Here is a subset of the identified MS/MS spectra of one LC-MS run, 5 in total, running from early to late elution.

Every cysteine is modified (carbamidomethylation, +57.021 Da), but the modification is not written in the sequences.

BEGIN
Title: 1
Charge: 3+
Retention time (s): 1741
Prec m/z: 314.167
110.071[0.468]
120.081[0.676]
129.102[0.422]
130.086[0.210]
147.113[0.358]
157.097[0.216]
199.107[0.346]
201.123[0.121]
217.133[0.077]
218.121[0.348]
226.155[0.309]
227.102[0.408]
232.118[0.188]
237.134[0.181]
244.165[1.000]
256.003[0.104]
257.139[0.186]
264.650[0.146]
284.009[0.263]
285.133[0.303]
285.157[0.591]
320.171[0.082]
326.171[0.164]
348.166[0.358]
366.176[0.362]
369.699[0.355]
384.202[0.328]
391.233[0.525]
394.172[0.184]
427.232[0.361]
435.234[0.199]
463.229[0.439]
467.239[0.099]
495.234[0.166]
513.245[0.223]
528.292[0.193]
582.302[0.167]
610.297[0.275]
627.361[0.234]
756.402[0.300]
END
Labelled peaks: y1 +K (147.113), y2 +P (244.165), y3 +F (391.233), y4 +H (528.292), y4++ (264.650), y5 +V (627.361), y6 +Q[+0.9840] (756.402), y7++ +P (427.232), y7+++ (285.157), y1-H2O (129.102), y1-NH3 (130.086), y2-H2O (226.155), a2 (157.097), internal-PQ[+0.9840]V (326.171), internal-Q[+0.9840]VH (366.176), internal-VHF (384.202), internal-PQ[+0.9840]VH (463.229), internal-Q[+0.9840]VHF (513.245), internal-PQ[+0.9840]VHF (610.297), Imm-H (110.071), Imm-F (120.081)
Best match: SPQ[+0.9840]VHFPK [0.99]

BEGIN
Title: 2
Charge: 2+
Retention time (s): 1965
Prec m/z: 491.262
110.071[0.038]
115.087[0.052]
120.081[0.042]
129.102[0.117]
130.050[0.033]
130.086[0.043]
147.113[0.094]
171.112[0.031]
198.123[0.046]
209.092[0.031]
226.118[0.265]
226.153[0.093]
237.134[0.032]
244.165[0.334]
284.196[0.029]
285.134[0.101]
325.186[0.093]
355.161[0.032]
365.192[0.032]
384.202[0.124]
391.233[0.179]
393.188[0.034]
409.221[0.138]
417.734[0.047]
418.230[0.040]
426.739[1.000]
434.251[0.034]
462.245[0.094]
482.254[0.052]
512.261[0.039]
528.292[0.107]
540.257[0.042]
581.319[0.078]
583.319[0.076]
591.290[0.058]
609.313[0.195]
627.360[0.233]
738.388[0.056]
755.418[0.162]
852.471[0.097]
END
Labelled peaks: y1 +K (147.113), y2 +P (244.165), y3 +F (391.233), y4 +H (528.292), y5 +V (627.360), y6 +Q (755.418), y7 +P (852.471), y7++ (426.739), b1 +[+42.0106]-S (130.050), b3 +PQ (355.161), b5 +VH (591.290), y1-H2O (129.102), y1-NH3 (130.086), y2-H2O (226.153), y6-NH3 (738.388), y7-NH3++ (418.230), b2-H2O (209.092), precursor-H2O++ (482.254), internal-PQ-CO (198.123), internal-PQ (226.118), internal-VH (237.134), internal-HF (285.134), internal-PQV (325.186), internal-QVH (365.192), internal-VHF (384.202), internal-PQVH (462.245), internal-QVHF (512.261), internal-PQVHF (609.313), Imm-H (110.071), Imm-F (120.081)
Best match: [+42.0106]-SPQVHFPK [0.99]

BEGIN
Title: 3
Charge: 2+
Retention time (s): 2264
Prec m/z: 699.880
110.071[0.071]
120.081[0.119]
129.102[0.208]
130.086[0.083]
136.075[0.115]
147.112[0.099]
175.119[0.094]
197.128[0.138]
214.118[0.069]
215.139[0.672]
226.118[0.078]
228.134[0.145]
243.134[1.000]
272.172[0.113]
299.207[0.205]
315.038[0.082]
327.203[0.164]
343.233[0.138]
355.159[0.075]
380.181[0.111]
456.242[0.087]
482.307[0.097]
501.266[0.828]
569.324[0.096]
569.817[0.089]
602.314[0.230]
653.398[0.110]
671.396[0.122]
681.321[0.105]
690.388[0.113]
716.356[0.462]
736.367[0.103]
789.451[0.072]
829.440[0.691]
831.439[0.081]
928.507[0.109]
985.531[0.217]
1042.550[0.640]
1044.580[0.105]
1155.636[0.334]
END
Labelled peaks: y1 +K (147.112), y4 +PQE (501.266), y5 +T (602.314), y6 +N (716.356), y7 +I (829.440), y8 +V (928.507), y9 +G (985.531), y10 +G (1042.550), y11 +L (1155.636), b2 +LE (243.134), b6 (569.324), y1-H2O (129.102), y1-NH3 (130.086), y8-NH3++ (456.242), a2 (215.139), internal-GGV (214.118), internal-PQ (226.118), internal-IN (228.134), internal-VIN (327.203), internal-PQE (355.159)
Best match: LELGGVINTPQEK with an M+1 precursor [0.90]

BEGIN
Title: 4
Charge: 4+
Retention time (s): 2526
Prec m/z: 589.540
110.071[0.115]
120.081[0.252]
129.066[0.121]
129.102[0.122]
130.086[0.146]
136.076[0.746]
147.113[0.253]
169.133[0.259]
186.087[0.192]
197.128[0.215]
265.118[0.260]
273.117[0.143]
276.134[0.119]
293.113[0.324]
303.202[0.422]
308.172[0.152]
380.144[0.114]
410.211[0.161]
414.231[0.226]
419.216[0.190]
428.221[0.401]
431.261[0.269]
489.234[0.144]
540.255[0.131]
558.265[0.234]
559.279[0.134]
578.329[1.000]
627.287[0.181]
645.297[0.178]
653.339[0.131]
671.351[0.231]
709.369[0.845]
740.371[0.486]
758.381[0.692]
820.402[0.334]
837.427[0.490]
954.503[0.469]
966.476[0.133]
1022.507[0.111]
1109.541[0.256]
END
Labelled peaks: y1 +K (147.113), y3 +GV (303.202), y4 +Q (431.261), y5 +F (578.329), y6 +M (709.369), y7 +Q (837.427), y7++ (419.216), y9 +GQ (1022.507), y10 +S (1109.541), b3 +LGH (308.172), b5 +YS (558.265), b6 +L (671.351), b7 +S (758.381), b8++ +P (428.221), b9 +V (954.503), y1-H2O (129.102), y1-NH3 (130.086), y4-NH3 (414.231), y7-NH3 (820.402), b5-H2O (540.255), b6-H2O (653.339), b7-H2O (740.371), internal-PV-CO (169.133), internal-GQ (186.087), internal-PV (197.128), internal-YE-CO (265.118), internal-SGQ (273.117), internal-FQ (276.134), internal-YE (293.113), internal-YES (380.144), internal-PVYE (489.234), Imm-H (110.071), Imm-F (120.081), Imm-Y (136.076)
Best match: LGHYSLSPVYESGQQMFQGVK [0.99]

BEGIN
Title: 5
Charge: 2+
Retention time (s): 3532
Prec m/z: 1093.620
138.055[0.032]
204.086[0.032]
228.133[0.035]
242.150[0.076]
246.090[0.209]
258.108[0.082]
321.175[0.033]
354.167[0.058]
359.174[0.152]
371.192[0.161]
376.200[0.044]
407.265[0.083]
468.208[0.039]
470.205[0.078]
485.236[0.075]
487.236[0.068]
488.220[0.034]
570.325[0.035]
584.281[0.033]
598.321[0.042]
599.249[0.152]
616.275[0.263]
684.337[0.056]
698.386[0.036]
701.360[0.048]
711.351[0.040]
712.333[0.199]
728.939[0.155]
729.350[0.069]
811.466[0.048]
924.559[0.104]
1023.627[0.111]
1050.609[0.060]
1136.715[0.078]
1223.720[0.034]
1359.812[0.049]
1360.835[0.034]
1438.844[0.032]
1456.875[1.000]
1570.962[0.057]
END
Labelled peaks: y3 +SSK (321.175), y9 (1050.609), y12 +PLV (1359.812), y13 +P (1456.875), y13++ (728.939), b2 +MN (246.090), b3 +L (359.174), b4 +Q (487.236), b5 +E (616.275), b6 +I (729.350), y13-H2O (1438.844), b4-NH3 (470.205), b5-NH3 (599.249), b6-H2O (711.351), b6-NH3 (712.333), a6 (701.360), internal-NL (228.133), internal-LQ (242.150), internal-QE (258.108), internal-LQE (371.192), internal-PPLV (407.265), internal-NLQE (485.236), internal-PPLVY (570.325), internal-PPLVYQ (698.386)
Best match: MNLQEIPPLVYQLLVLSSK with an M+1 precursor [0.90]

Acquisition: The sample comes from Homo sapiens. The proteins were cleaved with trypsin. Fragmentation | HCD.